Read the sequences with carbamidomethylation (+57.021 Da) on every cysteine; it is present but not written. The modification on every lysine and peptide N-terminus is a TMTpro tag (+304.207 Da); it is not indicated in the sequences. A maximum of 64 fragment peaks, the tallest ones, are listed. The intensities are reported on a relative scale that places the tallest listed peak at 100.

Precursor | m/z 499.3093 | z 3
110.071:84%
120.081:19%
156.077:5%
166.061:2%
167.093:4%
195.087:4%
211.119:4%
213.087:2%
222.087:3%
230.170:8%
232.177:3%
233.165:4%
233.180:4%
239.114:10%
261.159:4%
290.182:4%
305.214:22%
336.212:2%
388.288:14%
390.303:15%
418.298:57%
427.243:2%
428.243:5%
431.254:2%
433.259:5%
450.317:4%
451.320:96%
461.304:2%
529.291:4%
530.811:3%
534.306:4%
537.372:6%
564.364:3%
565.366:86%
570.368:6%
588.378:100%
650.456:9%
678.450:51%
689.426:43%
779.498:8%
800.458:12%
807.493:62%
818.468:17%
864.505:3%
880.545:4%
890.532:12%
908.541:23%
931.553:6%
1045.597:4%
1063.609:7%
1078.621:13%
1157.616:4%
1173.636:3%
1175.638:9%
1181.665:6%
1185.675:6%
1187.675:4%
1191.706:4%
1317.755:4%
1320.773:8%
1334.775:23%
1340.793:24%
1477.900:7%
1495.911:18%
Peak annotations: 110.071 = Imm-H, 120.081 = Imm-F, 211.119 = internal-TH-CO, 233.165 = internal-FL-CO, 239.114 = internal-TH, 261.159 = internal-FL, 305.214 = intact tag, 336.212 = y3-H2O^2, 390.303 = a1, 418.298 = b1, 451.320 = y1, 530.811 = y6-H2O^2, 537.372 = a2, 565.366 = b2, 570.368 = y2-H2O, 588.378 = y2, 650.456 = a3, 678.450 = b3, 689.426 = y3, 779.498 = a4, 800.458 = y4-H2O, 807.493 = b4, 818.468 = y4, 880.545 = a5, 890.532 = b5-H2O, 908.541 = b5, 931.553 = y5, 1045.597 = b6, 1078.621 = y6, 1495.911 = p
What it could be:
#1 IFLETHK - 0.99
Calculated mass: 1494.9055 Da; Protein: GPI-anchor transamidase component PIGS (Pigs, Q5XI31); Protein's organism: Rattus norvegicus; Measured neutral mass: 1494.906 Da; Stretches of unproven order: none

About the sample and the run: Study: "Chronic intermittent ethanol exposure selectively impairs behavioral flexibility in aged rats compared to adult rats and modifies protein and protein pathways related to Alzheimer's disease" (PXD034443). The sample material stems from Rattus norvegicus. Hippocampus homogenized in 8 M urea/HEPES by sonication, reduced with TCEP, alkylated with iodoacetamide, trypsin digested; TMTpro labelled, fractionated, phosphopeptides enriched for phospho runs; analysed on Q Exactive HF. Sample details: material: hippocampus; time: young adult (8 weeks old at start); tmt mix: ethanol gavage and water gavage rats; fraction: 15. Digestion: trypsin. The mass spectrometer was Q Exactive HF.